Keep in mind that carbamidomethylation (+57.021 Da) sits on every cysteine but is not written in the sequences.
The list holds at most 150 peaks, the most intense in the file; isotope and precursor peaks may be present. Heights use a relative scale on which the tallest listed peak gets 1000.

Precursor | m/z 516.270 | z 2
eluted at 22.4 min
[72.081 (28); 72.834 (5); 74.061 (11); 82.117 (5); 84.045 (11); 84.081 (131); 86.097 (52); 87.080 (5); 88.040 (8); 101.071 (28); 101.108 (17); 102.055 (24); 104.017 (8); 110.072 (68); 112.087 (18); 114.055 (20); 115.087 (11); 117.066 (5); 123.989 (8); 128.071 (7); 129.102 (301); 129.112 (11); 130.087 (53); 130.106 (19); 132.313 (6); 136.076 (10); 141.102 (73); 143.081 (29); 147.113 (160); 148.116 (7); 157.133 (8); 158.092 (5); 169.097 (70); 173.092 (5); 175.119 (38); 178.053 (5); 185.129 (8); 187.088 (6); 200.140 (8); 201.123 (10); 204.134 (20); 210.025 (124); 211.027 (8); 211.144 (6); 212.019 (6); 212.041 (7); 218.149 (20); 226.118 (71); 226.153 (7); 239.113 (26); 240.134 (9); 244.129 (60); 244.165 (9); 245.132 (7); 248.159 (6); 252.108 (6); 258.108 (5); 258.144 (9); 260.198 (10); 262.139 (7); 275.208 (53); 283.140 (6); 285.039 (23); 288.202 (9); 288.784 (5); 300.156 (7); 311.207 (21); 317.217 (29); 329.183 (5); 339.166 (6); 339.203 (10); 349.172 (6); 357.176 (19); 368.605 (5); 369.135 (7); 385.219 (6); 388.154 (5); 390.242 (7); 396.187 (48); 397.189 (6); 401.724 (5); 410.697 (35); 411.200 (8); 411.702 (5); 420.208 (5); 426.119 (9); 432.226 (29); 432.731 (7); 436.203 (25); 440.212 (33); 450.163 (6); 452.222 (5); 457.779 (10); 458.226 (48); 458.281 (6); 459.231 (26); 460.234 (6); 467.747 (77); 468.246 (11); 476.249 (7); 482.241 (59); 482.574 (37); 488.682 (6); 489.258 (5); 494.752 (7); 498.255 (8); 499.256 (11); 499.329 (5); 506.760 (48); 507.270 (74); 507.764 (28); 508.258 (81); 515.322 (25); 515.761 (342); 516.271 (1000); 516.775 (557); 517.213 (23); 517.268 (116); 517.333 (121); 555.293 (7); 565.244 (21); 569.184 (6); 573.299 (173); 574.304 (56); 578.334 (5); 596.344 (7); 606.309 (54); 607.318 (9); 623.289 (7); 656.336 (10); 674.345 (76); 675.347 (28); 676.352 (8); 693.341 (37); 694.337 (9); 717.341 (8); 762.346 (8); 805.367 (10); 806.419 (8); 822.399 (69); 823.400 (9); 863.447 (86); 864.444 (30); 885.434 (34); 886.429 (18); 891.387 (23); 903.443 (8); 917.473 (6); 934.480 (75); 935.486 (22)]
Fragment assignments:
mz,ion
147.11,y1
262.14,y2
349.17,y3
436.20,y4
565.24,y5
693.34,y6
806.42,y7
863.45,y8
432.23,y8++
934.48,y9
467.75,y9++
169.10,b2
226.12,b3
339.20,b4
596.34,b6
885.43,b9
129.10,y1-H2O
130.09,y1-NH3
244.13,y2-H2O
578.33,b6-H2O
141.10,a2
311.21,a4
507.27,parent-H2O++
516.27,parent++
84.05,imm. E-H2O
84.08,imm. K-NH3
86.10,imm. L/I
88.04,imm. D
101.11,imm. K
102.06,imm. E
130.11,y1-H2O iso1
148.12,y1 iso1
245.13,y2-H2O iso1
432.73,y8++ iso1
468.25,y9++ iso1
516.78,parent++ iso1
864.44,y8 iso1
935.49,y9 iso1
Assignment: PAGLKESSDK - high
Modifications: none
Theoretical neutral mass: 1030.5295 Da
Share of listed intensity explained: 55%
Cleavages seen: 9 of 9
Protein: Microtubule-associated protein 1B (MAP1B, P46821)
Organism: Homo sapiens

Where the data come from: Taxon: Homo sapiens. Sample details: material: glioblastoma cell line cells. Which fragmentation method? HCD.